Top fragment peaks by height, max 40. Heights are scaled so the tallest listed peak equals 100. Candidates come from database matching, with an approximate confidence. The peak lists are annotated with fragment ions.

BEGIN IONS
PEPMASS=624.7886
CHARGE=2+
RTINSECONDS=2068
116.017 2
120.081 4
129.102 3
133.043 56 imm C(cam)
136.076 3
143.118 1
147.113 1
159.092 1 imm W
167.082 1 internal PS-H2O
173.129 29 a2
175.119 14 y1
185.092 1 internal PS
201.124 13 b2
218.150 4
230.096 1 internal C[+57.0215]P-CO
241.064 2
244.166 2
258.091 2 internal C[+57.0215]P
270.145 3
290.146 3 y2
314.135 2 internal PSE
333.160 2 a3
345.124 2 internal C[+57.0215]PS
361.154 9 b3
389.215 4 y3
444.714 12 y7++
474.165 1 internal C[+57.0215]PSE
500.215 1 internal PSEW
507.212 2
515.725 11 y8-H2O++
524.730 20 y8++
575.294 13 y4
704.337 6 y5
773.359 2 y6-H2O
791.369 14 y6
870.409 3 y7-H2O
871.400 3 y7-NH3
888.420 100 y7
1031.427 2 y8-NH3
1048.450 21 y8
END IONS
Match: SLC[+57.0215]PSEWVDR
Assignment confidence: high, 99%
Mods: carbamidomethylation on C3
Formula: C53H81N15O18S
Theoretical neutral mass: 1247.5605 Da
Precursor mass error: +1.7 ppm
Explained intensity: 93%
Cleavages seen: 8 of 9
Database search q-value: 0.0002
Observed mass: 1247.563 Da

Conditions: Origin (species): Arabidopsis thaliana. Sample conditions: material: whole seedlings; time: 11 days old. enzyme=trypsin. Instrument and fragmentation method: Orbitrap Fusion Lumos, HCD.